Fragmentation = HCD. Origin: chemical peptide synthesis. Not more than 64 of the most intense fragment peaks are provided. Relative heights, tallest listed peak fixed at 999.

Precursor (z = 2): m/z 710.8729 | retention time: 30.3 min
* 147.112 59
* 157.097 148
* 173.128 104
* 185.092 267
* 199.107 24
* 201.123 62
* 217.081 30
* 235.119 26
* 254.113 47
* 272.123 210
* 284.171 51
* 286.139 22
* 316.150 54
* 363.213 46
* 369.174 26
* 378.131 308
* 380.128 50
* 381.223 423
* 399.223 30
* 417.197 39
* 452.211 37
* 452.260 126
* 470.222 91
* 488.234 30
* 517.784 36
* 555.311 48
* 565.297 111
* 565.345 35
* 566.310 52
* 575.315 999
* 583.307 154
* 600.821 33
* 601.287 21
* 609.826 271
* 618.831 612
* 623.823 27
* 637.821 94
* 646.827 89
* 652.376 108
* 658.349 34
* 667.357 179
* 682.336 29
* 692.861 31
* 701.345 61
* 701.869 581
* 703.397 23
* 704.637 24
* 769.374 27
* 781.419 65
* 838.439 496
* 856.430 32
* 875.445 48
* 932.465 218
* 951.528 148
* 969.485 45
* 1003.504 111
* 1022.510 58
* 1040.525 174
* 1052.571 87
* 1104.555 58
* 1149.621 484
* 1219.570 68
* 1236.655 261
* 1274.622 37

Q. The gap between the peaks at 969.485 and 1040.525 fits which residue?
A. Between the peaks lies a gap of 71.040, matching alanine (A), for which the residue mass is 71.037.

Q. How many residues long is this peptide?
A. Number of residues: 14.

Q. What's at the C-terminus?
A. Lysine [K].

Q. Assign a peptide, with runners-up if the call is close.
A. SPSPTLGESLAPHK
How sure: 99%
Alternatives: none found

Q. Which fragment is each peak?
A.
- 147.112: y1
- 157.097: a2
- 173.128: int(SL-CO)
- 185.092: b2
- 199.107: int(PT)
- 201.123: int(SL)
- 217.081: int(ES)
- 235.119: int(PH)
- 254.113: b3-H2O
- 272.123: b3
- 284.171: y2
- 286.139: int(SPT)
- 363.213: y3-H2O
- 369.174: b4
- 381.223: y3
- 399.223: int(SPTL)
- 452.211: b5-H2O
- 452.260: y4
- 470.222: b5
- 517.784: y10-H2O 2+
- 555.311: a6
- 565.297: b6-H2O
- 565.345: y5
- 566.310: y11-H2O 2+
- 575.315: y11 2+
- 583.307: b6
- 609.826: y12-H2O 2+
- 618.831: y12 2+
- 637.821: b13 2+
- 652.376: y6
- 658.349: y13-H2O 2+
- 667.357: y13 2+
- 701.869: prec-H2O 2+
- 769.374: b8
- 781.419: y7
- 838.439: y8
- 951.528: y9
- 969.485: b10
- 1022.510: b11-H2O
- 1040.525: b11
- 1052.571: y10
- 1149.621: y11
- 1236.655: y12
- 1274.622: b13

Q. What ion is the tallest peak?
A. m/z 575.315 corresponds to y11 2+, i.e. the last 11 residues (PTLGESLAPHK), charge 2+.